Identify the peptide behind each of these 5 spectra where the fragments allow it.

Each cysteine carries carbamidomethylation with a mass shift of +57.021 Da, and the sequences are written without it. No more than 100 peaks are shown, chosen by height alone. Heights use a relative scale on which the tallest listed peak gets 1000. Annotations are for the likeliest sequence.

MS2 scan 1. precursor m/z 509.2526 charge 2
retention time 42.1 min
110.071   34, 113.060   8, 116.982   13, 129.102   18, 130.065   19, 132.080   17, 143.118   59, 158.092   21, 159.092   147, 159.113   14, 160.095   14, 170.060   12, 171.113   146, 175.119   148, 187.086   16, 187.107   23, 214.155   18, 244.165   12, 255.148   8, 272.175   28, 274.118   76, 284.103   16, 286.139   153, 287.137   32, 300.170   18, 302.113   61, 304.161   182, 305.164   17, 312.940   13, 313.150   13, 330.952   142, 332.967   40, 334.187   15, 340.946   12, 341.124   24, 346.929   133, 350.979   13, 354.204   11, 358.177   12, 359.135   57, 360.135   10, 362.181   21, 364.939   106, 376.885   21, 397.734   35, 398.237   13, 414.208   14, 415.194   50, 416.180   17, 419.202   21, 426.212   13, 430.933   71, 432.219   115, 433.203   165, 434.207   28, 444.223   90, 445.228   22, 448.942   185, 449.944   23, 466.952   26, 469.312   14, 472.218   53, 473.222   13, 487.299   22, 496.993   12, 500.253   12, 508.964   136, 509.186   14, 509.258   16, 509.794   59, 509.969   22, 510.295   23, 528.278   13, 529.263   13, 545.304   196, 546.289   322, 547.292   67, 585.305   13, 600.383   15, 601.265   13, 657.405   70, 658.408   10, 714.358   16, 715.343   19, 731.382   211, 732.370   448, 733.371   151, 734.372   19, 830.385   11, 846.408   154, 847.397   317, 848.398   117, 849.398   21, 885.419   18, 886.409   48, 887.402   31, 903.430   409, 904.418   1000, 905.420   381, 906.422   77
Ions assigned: 175.119 = y1 +R, 304.161 = y2 +E, 433.203 = y3 +Q[+0.9840], 546.289 = y4 +L, 732.370 = y5 +W, 847.397 = y6 +D, 904.418 = y7 +G, 171.113 = b2 +IG, 286.139 = b3 +D, 472.218 = b4 +W, 585.305 = b5 +L, 158.092 = y1-NH3, 287.137 = y2-NH3, 415.194 = y3-H2O, 416.180 = y3-NH3, 528.278 = y4-H2O, 529.263 = y4-NH3, 715.343 = y5-NH3, 358.177 = y5-NH3²⁺, 886.409 = y7-H2O, 143.118 = a2, 444.223 = a4, 500.253 = precursor-H2O²⁺, 272.175 = internal-WL-CO, 274.118 = internal-DW-CO, 300.170 = internal-WL, 302.113 = internal-DW, 359.135 = internal-GDW, 159.092 = immonium W, 160.095 = immonium W iso1, 305.164 = y2 iso1, 360.135 = internal-GDW iso1, 434.207 = y3 iso1, 445.228 = a4 iso1, 473.222 = b4 iso1, 547.292 = y4 iso1, 733.371 = y5 iso1, 734.372 = y5 iso2, 848.398 = y6 iso1, 849.398 = y6 iso2, 905.420 = y7 iso1, 906.422 = y7 iso2
Best candidate: IGDWLQ[+0.9840]ER (95%); or IGDWLQER isolated at M+1 (5%)
Protein: Dual specificity protein kinase CLK3 (CLK3, P49761); Residues: 148-155; Observed mass: 1016.491 Da

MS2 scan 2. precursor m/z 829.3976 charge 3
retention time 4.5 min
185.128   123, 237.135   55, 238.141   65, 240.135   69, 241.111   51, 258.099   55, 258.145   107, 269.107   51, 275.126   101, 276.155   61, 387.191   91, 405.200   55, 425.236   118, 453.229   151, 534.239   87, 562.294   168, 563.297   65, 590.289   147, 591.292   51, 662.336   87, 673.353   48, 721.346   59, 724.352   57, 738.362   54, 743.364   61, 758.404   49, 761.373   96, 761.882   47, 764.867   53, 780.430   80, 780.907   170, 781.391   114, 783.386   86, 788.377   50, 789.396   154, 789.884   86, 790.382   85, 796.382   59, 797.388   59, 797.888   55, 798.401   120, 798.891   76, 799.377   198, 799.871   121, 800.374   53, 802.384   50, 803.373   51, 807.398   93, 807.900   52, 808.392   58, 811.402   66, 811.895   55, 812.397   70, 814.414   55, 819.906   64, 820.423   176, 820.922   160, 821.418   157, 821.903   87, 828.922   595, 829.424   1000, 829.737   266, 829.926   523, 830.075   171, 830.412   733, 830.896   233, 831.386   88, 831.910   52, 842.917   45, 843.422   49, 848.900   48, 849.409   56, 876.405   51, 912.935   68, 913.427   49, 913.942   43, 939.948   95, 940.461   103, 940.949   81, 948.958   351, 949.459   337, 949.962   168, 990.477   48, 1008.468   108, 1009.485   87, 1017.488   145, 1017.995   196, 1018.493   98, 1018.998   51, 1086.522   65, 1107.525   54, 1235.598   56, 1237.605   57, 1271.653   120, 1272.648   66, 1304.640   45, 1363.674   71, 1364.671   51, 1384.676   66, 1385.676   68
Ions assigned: 276.155 = y2 +EK, 405.200 = y3 +E, 534.239 = y4 +E, 662.336 = y5 +K, 1304.640 = y12, 764.867 = y14²⁺ +HS, 842.917 = y15²⁺ +R, 948.958 = y17²⁺ +PD, 1017.488 = y18²⁺ +H, 724.352 = y19³⁺ +H, 185.128 = b2 +AL, 453.229 = b4 +MH, 590.289 = b5 +H, 799.377 = b15²⁺, 848.900 = b16²⁺ +V, 912.935 = b17²⁺ +Q, 258.145 = y2-H2O, 387.191 = y3-H2O, 939.948 = y17-H2O²⁺, 1008.468 = y18-H2O²⁺, 425.236 = a4, 562.294 = a5, 563.297 = a5 iso1, 591.292 = b5 iso1, 843.422 = y15²⁺ iso1, 849.409 = b16²⁺ iso1, 949.459 = y17²⁺ iso1, 949.962 = y17²⁺ iso2, 1017.995 = y18²⁺ iso1, 1018.493 = y18²⁺ iso2, 1018.998 = y18²⁺ iso3
Best candidate: ALMHHPDRHSGASAEVQKEEEK (99%)
Protein: DnaJ homolog subfamily C member 7 (DNAJC7, Q99615); Residues: 405-426; Observed mass: 2485.171 Da

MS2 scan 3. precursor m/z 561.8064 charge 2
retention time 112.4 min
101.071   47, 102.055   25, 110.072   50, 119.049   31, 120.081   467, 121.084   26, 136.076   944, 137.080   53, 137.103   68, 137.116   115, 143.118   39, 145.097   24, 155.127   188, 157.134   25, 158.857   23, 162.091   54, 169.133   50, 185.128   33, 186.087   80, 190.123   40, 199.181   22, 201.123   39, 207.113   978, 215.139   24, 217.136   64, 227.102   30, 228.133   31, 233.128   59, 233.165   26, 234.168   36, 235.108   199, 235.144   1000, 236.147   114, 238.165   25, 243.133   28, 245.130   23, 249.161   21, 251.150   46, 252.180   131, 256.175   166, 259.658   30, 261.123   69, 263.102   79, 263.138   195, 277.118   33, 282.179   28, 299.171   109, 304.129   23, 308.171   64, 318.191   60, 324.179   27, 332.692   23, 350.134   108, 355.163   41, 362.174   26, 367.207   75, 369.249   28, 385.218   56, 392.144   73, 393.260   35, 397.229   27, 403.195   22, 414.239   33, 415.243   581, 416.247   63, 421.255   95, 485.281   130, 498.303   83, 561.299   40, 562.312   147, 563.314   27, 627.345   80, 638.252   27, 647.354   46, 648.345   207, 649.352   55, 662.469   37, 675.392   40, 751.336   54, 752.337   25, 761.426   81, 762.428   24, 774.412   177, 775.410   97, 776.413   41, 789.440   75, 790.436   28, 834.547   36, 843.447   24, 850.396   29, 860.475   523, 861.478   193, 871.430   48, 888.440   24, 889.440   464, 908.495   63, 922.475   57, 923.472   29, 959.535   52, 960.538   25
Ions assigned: 860.475 = y8, 959.535 = y9 +V, 263.138 = b2 +YV, 414.239 = y4-H2O, 245.130 = b2-H2O, 843.447 = b8-H2O, 235.144 = a2, 136.076 = immonium Y, 137.080 = immonium Y iso1, 236.147 = a2 iso1, 861.478 = y8 iso1, 960.538 = y9 iso1
Best candidate: YVVISQ[+0.9840]GLDK (60%); or another sequence or form (40%)
Observed mass: 1121.598 Da

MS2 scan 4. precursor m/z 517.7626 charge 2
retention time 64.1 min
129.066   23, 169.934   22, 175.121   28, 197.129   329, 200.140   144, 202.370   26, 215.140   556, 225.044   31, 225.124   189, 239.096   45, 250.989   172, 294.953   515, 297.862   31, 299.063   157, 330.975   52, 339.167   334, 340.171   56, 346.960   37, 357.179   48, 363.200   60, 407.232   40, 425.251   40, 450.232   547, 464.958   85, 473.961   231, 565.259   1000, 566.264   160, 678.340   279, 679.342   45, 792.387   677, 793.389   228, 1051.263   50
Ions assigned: 175.121 = y1 +R, 363.200 = y3 +ST, 450.232 = y4 +S, 565.259 = y5 +D, 678.340 = y6 +I, 792.387 = y7 +N, 357.179 = b3 +EIN, 225.124 = b2-H2O, 339.167 = b3-H2O, 215.140 = a2, 340.171 = b3-H2O iso1, 566.264 = y5 iso1, 679.342 = y6 iso1, 793.389 = y7 iso1
Best candidate: EINIDSSTR (99%)
Protein: Regulator of G-protein signaling 13 (RGS13, O14921); Residues: 98-106; Observed mass: 1033.511 Da

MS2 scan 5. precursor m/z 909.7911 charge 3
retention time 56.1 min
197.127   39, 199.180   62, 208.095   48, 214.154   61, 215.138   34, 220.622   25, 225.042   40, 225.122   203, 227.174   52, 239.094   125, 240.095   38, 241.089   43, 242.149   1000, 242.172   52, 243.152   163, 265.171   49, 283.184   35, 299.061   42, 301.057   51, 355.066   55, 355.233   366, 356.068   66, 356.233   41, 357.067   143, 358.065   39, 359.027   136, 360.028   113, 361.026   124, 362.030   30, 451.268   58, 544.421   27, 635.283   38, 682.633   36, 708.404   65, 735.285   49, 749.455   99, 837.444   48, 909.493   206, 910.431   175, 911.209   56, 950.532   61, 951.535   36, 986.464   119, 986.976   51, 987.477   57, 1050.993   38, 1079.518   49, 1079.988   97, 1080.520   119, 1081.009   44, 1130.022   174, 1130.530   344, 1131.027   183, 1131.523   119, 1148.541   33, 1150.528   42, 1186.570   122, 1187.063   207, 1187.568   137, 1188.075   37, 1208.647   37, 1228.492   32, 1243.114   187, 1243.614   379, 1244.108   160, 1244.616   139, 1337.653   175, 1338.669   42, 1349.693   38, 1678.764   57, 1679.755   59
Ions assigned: 451.268 = y3 +LYR, 708.404 = y5 +KE, 837.444 = y6 +E, 950.532 = y7 +L, 1337.653 = y10 +EEE, 1678.764 = y13 +PED, 986.464 = y15²⁺ +HR, 1050.993 = y16²⁺ +E, 1079.518 = y17²⁺ +G, 1130.022 = y18²⁺ +T, 1186.570 = y19²⁺ +L, 1243.114 = y20²⁺ +L, 242.149 = b2 +LQ, 355.233 = b3 +L, 225.122 = b2-NH3, 214.154 = a2, 197.127 = internal-LT-H2O, 199.180 = internal-LL-CO, 215.138 = internal-LT, 227.174 = internal-LL, 243.152 = b2 iso1, 356.233 = b3 iso1, 951.535 = y7 iso1, 1130.530 = y18²⁺ iso1, 1131.027 = y18²⁺ iso2, 1131.523 = y18²⁺ iso3, 1187.063 = y19²⁺ iso1, 1187.568 = y19²⁺ iso2, 1188.075 = y19²⁺ iso3, 1243.614 = y20²⁺ iso1, 1244.108 = y20²⁺ iso2, 1244.616 = y20²⁺ iso3, 1679.755 = y13 iso1
Best candidate: LQLLTGEHRPEDEEELEKELYR isolated at M+1 (90%)
Protein: Metaxin-1 (MTX1, Q13505); Residues: 300-321; Observed mass: 2726.351 Da (M+1 peak)

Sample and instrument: The sample analysed here came from Homo sapiens. Digested with trypsin. MS/MS fragmentation: HCD.